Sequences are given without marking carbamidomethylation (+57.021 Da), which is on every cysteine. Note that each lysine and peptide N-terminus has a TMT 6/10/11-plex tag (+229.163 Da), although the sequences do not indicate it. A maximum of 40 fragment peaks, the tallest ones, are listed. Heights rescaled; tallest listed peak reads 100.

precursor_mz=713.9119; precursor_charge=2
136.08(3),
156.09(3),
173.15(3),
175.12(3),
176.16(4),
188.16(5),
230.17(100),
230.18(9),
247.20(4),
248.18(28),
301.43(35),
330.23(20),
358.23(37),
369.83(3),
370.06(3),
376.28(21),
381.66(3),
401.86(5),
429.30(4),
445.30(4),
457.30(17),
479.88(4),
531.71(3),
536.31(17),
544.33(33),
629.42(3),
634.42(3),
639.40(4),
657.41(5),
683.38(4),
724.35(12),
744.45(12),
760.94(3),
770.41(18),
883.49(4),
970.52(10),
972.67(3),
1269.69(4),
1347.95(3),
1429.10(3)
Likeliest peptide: QVSISFCK [0.99]
Modifications: only the fixed ones; Elemental formula: C58[13C]8H109N13[15N]2O17S; Mass error: +2.6 ppm; Backbone bonds with an ion: 7 of 7; Protein match: 60S ribosomal export protein NMD3 (Nmd3, Q99L48); Precursor neutral mass: 1425.809 Da; Order taken from the database: none
Fragment ions: 230.17: cleaved tag, 330.23: a1, 358.23: b1, 376.28: y1, 429.30: a2, 457.30: b2, 536.31: y2, 544.33: b3, 629.42: a4, 639.40: b4-H2O, 657.41: b4, 683.38: y3, 744.45: b5, 770.41: y4, 883.49: y5, 970.52: y6

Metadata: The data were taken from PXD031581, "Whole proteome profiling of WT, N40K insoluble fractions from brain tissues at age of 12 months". Source species: Mus musculus. Recorded for this sample: run type: fraction series; material: hippocampus; time: 12 months of age; extract: RIPA-insoluble fraction (8 M urea, 2% SDS); tmt mix: wild type and N40K transgenic; fraction: 25. Cleavage enzyme: trypsin. How were the spectra acquired? On Q Exactive HF, using HCD.